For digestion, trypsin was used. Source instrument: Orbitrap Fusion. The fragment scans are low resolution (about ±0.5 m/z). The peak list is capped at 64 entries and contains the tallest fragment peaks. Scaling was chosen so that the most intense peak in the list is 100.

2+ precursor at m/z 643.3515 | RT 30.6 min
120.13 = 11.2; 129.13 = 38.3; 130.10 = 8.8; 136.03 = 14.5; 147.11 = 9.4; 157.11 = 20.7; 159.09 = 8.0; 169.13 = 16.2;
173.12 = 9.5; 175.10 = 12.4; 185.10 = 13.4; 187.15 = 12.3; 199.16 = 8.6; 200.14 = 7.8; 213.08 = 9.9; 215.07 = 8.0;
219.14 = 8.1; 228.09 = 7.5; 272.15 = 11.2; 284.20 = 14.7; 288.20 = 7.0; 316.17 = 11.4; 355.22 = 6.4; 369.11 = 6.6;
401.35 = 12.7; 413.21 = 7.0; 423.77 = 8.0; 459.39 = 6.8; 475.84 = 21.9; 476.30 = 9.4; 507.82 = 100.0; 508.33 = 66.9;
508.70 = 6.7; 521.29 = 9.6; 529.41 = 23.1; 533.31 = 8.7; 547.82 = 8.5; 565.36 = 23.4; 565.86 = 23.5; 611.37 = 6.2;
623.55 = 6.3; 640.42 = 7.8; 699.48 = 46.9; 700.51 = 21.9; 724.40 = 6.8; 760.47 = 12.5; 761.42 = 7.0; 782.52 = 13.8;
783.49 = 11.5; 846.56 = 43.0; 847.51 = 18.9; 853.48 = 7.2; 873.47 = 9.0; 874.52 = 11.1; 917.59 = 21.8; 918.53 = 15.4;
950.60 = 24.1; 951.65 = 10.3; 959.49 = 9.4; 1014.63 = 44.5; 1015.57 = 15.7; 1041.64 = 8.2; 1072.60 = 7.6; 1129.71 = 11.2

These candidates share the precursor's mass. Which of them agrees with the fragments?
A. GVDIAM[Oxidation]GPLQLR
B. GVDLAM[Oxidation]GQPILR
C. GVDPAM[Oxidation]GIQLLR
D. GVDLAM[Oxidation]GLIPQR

C

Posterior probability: 99%
Matched peaks:
mz,ion
129.13,a2+
157.11,b2+
175.10,y1+
272.15,b3+
288.20,y2+
369.11,b4+
401.35,y3+
423.77,y7++
459.39,y8++
507.82,y9++
529.41,y4+
565.36,y10++
699.48,y6+
700.51,y6+ isotope
846.56,y7+
847.51,y7+ isotope
917.59,y8+
918.53,y8+ isotope
1014.63,y9+
1015.57,y9+ isotope
1129.71,y10+